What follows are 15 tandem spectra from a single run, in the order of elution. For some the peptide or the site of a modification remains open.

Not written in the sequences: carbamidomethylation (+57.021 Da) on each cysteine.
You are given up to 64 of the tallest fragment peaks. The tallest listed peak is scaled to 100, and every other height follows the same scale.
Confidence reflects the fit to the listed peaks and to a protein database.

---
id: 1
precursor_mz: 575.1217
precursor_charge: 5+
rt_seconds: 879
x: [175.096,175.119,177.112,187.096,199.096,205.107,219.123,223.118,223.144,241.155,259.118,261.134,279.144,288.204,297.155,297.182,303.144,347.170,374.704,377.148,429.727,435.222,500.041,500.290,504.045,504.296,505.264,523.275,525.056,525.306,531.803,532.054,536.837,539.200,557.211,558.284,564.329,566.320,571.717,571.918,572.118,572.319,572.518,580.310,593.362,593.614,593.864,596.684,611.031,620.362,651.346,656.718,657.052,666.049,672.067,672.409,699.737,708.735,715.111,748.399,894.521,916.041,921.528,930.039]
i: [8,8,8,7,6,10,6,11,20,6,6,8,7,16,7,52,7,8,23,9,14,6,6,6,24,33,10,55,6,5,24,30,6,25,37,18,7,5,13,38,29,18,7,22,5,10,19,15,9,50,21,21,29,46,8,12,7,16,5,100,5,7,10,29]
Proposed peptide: AEHSRVALRSRQVLIAAHQPAYELR
Match confidence: high
Close rivals: -
Explained intensity: 44% | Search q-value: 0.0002 | Protein match: Acetyl-CoA carboxylase, isoform A (Acc, A1Z784) | Taxon: Drosophila melanogaster
Fragment matches: 748.399 y6 | 620.362 b17+++ | 666.049 b18+++ | 571.918 p-NH3^5 iso1 | 572.118 p-NH3^5 iso2 | 930.039 b17++ | 374.704 y6++ | 580.310 y4 | 651.346 y5 | 572.319 p-NH3^5 iso3 | 708.735 b19+++ | 288.204 y2 | 596.684 b16+++ | 429.727 y7-H2O++ | 571.717 p-NH3^5 | 921.528 b17-NH3++ | 175.119 y1 | 297.155 internal QPA | 894.521 b16++

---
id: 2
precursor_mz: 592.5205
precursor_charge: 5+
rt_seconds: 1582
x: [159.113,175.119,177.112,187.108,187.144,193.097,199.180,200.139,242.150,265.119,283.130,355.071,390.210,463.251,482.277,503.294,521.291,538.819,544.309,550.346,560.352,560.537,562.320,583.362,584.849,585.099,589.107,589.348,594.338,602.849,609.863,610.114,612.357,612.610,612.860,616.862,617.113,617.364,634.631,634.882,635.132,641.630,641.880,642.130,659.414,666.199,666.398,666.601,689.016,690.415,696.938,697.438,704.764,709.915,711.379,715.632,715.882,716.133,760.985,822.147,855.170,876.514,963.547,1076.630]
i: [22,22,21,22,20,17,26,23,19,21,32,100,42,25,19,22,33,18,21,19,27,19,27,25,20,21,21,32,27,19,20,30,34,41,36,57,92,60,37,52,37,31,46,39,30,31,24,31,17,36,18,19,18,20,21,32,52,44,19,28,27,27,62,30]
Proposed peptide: VSGSAKIFAKGNCGYTLQLSSVKVTNTK
Match confidence: high
Close rivals: -
Explained intensity: 19% | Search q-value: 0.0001
Fragment matches: 963.547 y9 | 690.415 y6 | 1076.630 y10 | 594.338 y11-NH3++ | 562.320 y5 | 876.514 y8 | 463.251 y4 | 159.113 a2 | 187.108 b2 | 544.309 y5-H2O | 709.915 y13++ | 482.277 y9++ | 602.849 y11++ | 538.819 y10++

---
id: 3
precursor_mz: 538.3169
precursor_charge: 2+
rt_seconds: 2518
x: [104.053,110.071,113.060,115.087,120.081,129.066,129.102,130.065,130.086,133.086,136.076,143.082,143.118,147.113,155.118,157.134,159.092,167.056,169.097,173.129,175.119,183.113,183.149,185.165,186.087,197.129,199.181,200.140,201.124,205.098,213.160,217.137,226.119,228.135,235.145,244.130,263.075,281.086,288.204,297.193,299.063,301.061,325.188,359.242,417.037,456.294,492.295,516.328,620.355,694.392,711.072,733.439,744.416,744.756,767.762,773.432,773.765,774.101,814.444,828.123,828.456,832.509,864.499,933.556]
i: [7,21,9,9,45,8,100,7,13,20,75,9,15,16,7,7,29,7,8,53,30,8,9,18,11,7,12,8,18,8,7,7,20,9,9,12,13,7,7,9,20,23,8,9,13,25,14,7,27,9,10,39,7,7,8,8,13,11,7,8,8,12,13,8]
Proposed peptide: AATVIQAVFR
Match confidence: very high
Close rivals: -
Explained intensity: 23% | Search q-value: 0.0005
Fragment matches: 120.081 immonium F | 733.439 y6 | 175.119 y1 | 620.355 y5 | 226.119 b3-H2O | 492.295 y4 | 832.509 y7 | 244.130 b3 | 143.082 b2 | 115.087 a2 | 325.188 b4-H2O | 933.556 y8

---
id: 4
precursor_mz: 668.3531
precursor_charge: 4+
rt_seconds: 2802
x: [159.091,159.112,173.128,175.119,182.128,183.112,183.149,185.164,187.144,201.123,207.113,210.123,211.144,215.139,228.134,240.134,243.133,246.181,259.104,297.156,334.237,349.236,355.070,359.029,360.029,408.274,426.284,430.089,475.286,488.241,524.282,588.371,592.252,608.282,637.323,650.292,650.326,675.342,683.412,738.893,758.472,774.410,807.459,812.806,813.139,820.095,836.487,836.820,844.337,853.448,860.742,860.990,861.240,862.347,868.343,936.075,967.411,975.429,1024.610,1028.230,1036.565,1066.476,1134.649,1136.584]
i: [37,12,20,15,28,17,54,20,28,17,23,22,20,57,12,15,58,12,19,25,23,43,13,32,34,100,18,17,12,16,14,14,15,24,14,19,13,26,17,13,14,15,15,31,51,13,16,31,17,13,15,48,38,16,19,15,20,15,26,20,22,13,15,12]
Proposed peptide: LTKEDAMKWFQQKYDGIILNTK
Match confidence: low
Close rivals: -
Fragment matches: 215.139 b2 | 159.091 immonium W | 187.144 a2 | 1036.565 y9 | 588.371 y5 | 758.472 y7 | 475.286 y4

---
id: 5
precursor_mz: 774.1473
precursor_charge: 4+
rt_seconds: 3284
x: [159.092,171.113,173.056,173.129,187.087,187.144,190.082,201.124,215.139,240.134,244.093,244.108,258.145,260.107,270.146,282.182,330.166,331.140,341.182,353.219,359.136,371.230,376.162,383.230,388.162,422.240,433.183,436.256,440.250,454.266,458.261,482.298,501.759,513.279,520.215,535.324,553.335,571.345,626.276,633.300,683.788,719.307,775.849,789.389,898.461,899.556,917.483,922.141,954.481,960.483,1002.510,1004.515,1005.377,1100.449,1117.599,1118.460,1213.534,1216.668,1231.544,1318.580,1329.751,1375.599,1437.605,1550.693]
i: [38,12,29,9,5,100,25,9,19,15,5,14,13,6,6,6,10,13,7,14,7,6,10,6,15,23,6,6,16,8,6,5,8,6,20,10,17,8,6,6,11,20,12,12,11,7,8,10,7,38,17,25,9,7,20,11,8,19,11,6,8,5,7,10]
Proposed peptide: TIDAGVCNYSRDLDALIVISKFEHTQK
Match confidence: high
Close rivals: -
Explained intensity: 38% | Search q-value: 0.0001
Fragment matches: 187.144 a2 | 960.483 y25+++ | 1004.515 y8 | 1117.599 y9 | 215.139 b2 | 1216.668 y10 | 388.162 internal AGVC | 258.145 y2-NH3 | 789.389 y6 | 898.461 y23+++ | 330.166 b3 | 922.141 y24+++ | 1329.751 y11 | 917.483 y7 | 513.279 y4 | 244.093 internal DAG

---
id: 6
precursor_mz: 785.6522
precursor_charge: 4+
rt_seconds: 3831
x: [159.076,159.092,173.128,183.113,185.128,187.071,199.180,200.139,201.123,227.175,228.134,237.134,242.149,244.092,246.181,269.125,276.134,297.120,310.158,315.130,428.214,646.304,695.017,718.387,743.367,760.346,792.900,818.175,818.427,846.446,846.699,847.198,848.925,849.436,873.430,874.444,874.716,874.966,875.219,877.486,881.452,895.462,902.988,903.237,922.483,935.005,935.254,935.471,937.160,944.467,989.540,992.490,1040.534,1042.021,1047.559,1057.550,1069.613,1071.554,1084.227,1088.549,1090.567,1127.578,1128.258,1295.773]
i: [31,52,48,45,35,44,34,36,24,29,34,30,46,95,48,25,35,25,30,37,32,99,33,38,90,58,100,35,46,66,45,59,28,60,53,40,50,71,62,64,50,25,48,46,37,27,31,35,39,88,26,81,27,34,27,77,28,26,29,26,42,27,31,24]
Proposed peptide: VHGDFVTAATRGAMAVIDGNVLAINPGEDTK
Match confidence: high
Close rivals: -
Explained intensity: 32% | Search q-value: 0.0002 | Protein match: Protein clueless (clu, A1ZAB5) | Taxon: Drosophila melanogaster
Fragment matches: 792.900 b16++ | 646.304 y6 | 743.367 b15++ | 944.467 y9 | 992.490 b20++ | 1057.550 y10 | 849.436 b17++ | 760.346 y7 | 873.430 y8 | 935.471 b19++ | 1042.021 b21++ | 695.017 b21+++ | 428.214 y8-H2O++ | 237.134 b2 | 1040.534 y10-NH3 | 269.125 internal NPG

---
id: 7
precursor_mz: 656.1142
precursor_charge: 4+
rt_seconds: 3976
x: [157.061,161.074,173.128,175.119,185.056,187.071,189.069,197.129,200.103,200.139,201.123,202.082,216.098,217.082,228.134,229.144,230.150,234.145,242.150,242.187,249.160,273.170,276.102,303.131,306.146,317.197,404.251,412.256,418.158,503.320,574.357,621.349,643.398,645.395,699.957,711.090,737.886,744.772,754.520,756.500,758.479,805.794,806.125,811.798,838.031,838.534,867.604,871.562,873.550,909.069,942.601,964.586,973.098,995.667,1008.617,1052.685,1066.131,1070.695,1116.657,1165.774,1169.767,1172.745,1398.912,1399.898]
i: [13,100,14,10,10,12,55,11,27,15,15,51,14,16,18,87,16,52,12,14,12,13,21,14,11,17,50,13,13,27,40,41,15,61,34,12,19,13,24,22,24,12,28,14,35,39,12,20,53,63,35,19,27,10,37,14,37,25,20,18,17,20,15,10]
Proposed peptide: GMSNTDAQAAYITKVKALIAAVGLKS
Match confidence: very high
Close rivals: -
Explained intensity: 74% | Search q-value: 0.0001 | Protein match: Acyl-CoA binding protein 1, isoform A (Acbp1, Q9VLS4) | Taxon: Drosophila melanogaster
Fragment matches: 161.074 a2 | 909.069 y18++ | 645.395 y7 | 189.069 b2 | 873.550 y17++ | 234.145 y2 | 202.082 internal SN | 404.251 y4 | 574.357 y6 | 838.534 y16++ iso1 | 1066.131 y21++ | 1008.617 y20++ | 838.031 y16++ | 942.601 y10 | 699.957 y14++ | 200.103 internal AQ | 973.098 y19++ | 503.320 y5 | 1070.695 y11 | 758.479 y8 | 756.500 y15++ | 276.102 b3 | 1116.657 y22++ | 871.562 y9 | 964.586 y19-NH3++ | 228.134 internal AVG | 1169.767 y12 | 230.150 internal TK | 217.082 internal TD | 200.139 internal KA | 1398.912 y14 | 216.098 internal NT | 242.187 internal LK | 1052.685 y11-H2O | 811.798 y24+++ | 303.131 internal SNT | 744.772 y22+++ | 418.158 internal SNTD | 711.090 y21+++ | 187.071 internal DA | 242.150 internal AAV | 306.146 internal AAY

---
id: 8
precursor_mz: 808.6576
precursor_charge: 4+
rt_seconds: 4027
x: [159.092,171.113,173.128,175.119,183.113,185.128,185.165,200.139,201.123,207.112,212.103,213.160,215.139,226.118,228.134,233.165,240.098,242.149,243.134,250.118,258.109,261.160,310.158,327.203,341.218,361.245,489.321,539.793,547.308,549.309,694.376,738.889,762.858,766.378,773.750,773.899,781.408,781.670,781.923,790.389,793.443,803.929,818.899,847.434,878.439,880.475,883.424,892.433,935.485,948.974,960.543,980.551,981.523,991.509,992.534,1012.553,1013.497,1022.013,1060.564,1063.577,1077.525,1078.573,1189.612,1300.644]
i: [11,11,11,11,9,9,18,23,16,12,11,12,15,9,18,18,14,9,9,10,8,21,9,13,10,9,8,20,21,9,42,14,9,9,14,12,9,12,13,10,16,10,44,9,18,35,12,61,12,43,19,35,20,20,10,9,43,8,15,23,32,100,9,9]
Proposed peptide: FLANKCSIASRIDCFLEQPTSVFGETLK
Match confidence: high
Close rivals: -
Explained intensity: 61% | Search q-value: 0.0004 | Protein match: Nucleolar protein 56 (Nop56, Q8IGT5) | Taxon: Drosophila melanogaster
Fragment matches: 1078.573 y10 | 892.433 b15++ | 818.899 b14++ | 948.974 b16++ | 1013.497 b17++ | 694.376 y6 | 880.475 y8 | 1077.525 b18++ | 547.308 y5 | 261.160 b2 | 539.793 y10++ | 981.523 y9 | 878.439 y15++ | 233.165 a2 | 793.443 y7 | 201.123 internal SI | 215.139 internal TL | 1060.564 y10-H2O | 738.889 b13++ | 240.098 internal EQ-H2O | 883.424 b15-H2O++ | 173.128 internal SI-CO | 183.113 internal SI-H2O | 1189.612 y11-NH3 | 185.128 internal LA | 226.118 internal QP | 243.134 internal LE | 361.245 y3 | 258.109 internal EQ

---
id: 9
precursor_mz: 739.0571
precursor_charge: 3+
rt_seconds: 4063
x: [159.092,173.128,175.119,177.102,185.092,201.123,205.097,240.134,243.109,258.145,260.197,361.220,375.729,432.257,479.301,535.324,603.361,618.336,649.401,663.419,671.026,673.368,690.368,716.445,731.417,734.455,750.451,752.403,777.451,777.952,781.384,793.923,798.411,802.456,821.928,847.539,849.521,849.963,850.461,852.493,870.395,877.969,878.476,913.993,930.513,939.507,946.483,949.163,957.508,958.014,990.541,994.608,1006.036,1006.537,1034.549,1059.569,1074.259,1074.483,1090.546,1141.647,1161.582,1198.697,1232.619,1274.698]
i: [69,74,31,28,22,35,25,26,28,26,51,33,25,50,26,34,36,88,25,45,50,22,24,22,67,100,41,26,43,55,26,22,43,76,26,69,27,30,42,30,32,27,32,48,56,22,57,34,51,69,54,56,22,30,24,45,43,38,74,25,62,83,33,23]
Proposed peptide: FGPSGANADTVGFFIAKFQKI
Match confidence: very high
Close rivals: -
Explained intensity: 37% | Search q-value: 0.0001 | Protein match: FI01826p (Nsun6, Q8IPS4) | Taxon: Drosophila melanogaster
Fragment matches: 734.455 y6 | 1198.697 y10 | 847.539 y7 | 958.014 y18++ iso1 | 994.608 y8 | 957.508 y18++ | 260.197 y2 | 671.026 y19+++ | 913.993 y17++ | 663.419 y5 | 850.461 y15++ iso1 | 1074.483 b12 | 535.324 y4 | 849.963 y15++ | 1006.537 y19++ iso1 | 243.109 internal GAN | 177.102 a2 | 258.145 internal TVG | 240.134 internal TVG-H2O | 205.097 b2 | 1034.549 y20++ | 1006.036 y19++

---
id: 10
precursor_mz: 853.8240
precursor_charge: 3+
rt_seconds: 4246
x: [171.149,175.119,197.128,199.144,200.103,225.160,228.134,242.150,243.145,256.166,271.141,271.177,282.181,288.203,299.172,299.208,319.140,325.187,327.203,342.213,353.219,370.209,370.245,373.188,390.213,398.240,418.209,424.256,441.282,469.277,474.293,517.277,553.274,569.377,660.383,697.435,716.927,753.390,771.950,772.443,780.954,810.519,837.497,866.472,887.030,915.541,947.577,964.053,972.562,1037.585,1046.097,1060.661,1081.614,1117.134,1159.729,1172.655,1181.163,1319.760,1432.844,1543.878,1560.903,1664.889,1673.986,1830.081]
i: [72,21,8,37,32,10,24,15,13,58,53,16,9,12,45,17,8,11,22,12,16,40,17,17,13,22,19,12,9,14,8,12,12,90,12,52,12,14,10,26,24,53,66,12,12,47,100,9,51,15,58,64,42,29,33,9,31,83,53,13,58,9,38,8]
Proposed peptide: VVGAAAFNGVIQLCVIHLQPAIIR
Match confidence: very high
Close rivals: -
Explained intensity: 89% | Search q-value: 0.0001 | Protein match: Nucleolar complex protein 2 (Noc2, Q9VIF0) | Taxon: Drosophila melanogaster
Fragment matches: 947.577 y8 | 569.377 y5 | 1319.760 y11 | 171.149 a2 | 837.497 y14++ | 1060.661 y9 | 1046.097 y18++ | 256.166 b3 | 1560.903 y13 | 271.141 internal NGV | 810.519 y7 | 1432.844 y12 | 697.435 y6 | 972.562 y17++ | 915.541 y16++ | 299.172 internal VGAA | 1081.614 y19++ | 1673.986 y14 | 199.144 b2 | 1159.729 y10 | 200.103 internal GAA | 1181.163 y22++ | 1117.134 y20++ | 772.443 y13-NH3++ | 780.954 y13++ | 228.134 internal VGA | 327.203 b4 | 398.240 b5 | 175.119 y1 | 418.209 internal FNGV | 370.245 a5 | 373.188 internal LCV | 299.208 a4 | 271.177 y2-NH3 | 242.150 internal IQ | 1037.585 y18-NH3++ | 469.277 b6 | 1543.878 y13-NH3 | 288.203 y2 | 716.927 y12++ | 887.030 y15++ | 660.383 y11++ | 866.472 b17-H2O++ | 1172.655 y22-NH3++ | 964.053 y17-NH3++ | 282.181 internal PAI | 441.282 a6 | 319.140 internal FNG | 474.293 y8++ | 1830.081 y16

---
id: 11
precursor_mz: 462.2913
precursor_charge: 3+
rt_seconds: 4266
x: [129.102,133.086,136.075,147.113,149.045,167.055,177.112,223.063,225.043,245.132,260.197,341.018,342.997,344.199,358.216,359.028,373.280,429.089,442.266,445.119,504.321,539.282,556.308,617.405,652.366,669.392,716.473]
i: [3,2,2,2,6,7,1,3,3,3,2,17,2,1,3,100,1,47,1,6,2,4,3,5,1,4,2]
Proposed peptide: KEALNIVLMLIK
Match confidence: high
Close rivals: -
Explained intensity: 13% | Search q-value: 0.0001 | Protein match: Proteasome-associated protein ECM29 homolog (CG8858, Q9V677) | Taxon: Drosophila melanogaster
Fragment matches: 617.405 y5 | 539.282 b5-NH3 | 669.392 b6 | 556.308 b5 | 129.102 y1-H2O | 716.473 y6 | 504.321 y4 | 260.197 y2 | 147.113 y1 | 652.366 b6-NH3 | 373.280 y3 | 442.266 b4

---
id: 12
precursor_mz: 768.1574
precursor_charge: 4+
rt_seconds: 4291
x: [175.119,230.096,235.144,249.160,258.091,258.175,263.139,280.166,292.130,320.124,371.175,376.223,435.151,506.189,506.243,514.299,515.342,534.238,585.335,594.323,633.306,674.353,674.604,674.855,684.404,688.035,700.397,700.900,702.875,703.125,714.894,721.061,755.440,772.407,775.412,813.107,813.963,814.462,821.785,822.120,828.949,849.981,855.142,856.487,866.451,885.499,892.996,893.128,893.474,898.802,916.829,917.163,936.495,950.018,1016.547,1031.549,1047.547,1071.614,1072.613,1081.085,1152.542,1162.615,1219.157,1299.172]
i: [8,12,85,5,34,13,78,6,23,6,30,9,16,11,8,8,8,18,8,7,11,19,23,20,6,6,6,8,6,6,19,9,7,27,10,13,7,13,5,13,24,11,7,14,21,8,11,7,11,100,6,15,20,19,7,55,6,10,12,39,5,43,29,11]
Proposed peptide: VYLPCLYVYNKIDQISIEEVDRLAR
Match confidence: very high
Close rivals: -
Explained intensity: 74% | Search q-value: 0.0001 | Protein match: AT06125p (Dmel\CG6195, Q9VDV2) | Taxon: Drosophila melanogaster
Fragment matches: 898.802 y22+++ | 235.144 a2 | 263.139 b2 | 1031.549 y17++ | 1162.615 y19++ | 1081.085 y18++ | 258.091 internal PC | 371.175 internal LPC | 1219.157 y20++ | 772.407 y13++ | 828.949 y14++ | 674.604 y22++++ iso1 | 866.451 y21+++ | 674.855 y22++++ iso2 | 936.495 y23+++ | 950.018 y16++ | 674.353 y22++++ | 714.894 y12++ | 534.238 internal YLPC | 258.175 y4++ | 813.107 y20+++ | 230.096 internal PC-CO | 1299.172 y21++ | 892.996 y15++ | 633.306 b5 | 775.412 y19+++ | 721.061 y18+++ | 376.223 b3 | 175.119 y1 | 515.342 y4 | 594.323 y10++ | 688.035 y17+++

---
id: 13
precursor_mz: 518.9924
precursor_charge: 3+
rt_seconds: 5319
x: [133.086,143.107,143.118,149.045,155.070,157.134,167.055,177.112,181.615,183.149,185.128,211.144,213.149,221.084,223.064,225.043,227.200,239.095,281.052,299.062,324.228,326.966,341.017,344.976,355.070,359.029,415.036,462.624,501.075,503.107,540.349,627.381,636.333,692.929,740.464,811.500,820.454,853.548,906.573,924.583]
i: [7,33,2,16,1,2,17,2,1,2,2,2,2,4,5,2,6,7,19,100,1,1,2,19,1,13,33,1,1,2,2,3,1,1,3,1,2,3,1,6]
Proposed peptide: AVPLILKALAAFAEK
Match confidence: low
Close rivals: -
Fragment matches: 143.118 a2 | 820.454 y8 | 692.929 y13++ | 636.333 y6

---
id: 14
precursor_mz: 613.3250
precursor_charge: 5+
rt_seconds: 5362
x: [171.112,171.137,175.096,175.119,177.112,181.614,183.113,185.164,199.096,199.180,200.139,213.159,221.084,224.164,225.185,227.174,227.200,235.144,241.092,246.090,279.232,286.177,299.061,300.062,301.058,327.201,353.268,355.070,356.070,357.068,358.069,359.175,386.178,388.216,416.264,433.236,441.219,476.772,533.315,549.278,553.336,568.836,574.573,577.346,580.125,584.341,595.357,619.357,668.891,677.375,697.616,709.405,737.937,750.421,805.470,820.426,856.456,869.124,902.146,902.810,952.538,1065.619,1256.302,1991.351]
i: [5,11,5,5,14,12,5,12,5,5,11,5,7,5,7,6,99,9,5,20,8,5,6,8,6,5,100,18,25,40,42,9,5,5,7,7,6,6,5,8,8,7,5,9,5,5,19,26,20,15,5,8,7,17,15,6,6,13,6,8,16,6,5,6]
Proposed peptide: MNLVDFERPNFSLYVTALFKKVMGSR
Match confidence: very high
Close rivals: -
Explained intensity: 26% | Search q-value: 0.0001 | Protein match: Heparanase (Dmel\CG14309, Q9VE79) | Taxon: Drosophila melanogaster
Fragment matches: 619.357 y11++ | 668.891 y12++ | 246.090 b2 | 750.421 y13++ | 952.538 y8 | 805.470 y7 | 677.375 y6 | 869.124 y22+++ | 359.175 b3 | 549.278 y5 | 568.836 y10++ | 476.772 y8++ | 1065.619 y9 | 902.146 y23+++ | 441.219 b4-NH3 | 327.201 internal NLV | 533.315 y9++ | 286.177 internal TAL | 175.119 y1

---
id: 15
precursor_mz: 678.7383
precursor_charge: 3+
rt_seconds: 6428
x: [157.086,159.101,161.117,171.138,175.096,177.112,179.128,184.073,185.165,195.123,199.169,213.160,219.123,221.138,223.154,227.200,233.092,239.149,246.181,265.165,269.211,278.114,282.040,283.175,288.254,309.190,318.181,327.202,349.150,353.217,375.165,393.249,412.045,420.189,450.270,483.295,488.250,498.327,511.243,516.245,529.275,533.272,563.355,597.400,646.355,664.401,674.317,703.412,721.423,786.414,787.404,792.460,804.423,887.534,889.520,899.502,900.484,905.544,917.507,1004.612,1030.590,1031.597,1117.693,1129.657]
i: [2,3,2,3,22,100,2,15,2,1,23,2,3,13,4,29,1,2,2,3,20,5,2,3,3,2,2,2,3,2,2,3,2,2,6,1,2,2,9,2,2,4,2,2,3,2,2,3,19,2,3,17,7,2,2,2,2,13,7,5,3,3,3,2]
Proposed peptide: YNAALITGILVLAGTIGFVK
Match confidence: very high
Close rivals: -
Explained intensity: 30% | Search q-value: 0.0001 | Protein match: RH19679p (COX7B, Q9VVG5) | Taxon: Drosophila melanogaster
Fragment matches: 721.423 y7 | 792.460 y8 | 905.544 y9 | 917.507 b9 | 804.423 b8 | 450.270 y4 | 1004.612 y10 | 278.114 b2 | 533.272 b5 | 646.355 b6 | 349.150 b3 | 1117.693 y11 | 1031.597 b10 iso1 | 787.404 b8-NH3 | 1030.590 b10 | 393.249 y3 | 703.412 y7-H2O | 900.484 b9-NH3 | 786.414 b8-H2O | 1129.657 b11 | 246.181 y2 | 563.355 y5 | 664.401 y6 | 887.534 y9-H2O | 516.245 b5-NH3 | 318.181 internal IGF | 899.502 b9-H2O | 420.189 b4

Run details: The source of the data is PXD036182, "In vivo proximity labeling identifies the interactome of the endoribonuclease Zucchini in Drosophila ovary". Source species: Drosophila melanogaster. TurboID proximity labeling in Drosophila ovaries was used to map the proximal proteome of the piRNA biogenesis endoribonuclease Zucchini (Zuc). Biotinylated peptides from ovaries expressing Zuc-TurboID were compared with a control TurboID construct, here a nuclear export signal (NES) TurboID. Conditions of this sample: material: ovary; genotype: transgenic Zucchini-TurboID; treatment: bait: Zucchini-TurboID; extract: streptavidin-enriched biotinylated peptides. Peptides were generated by digestion with trypsin. Instrument used: Orbitrap Eclipse. Fragmentation used: HCD.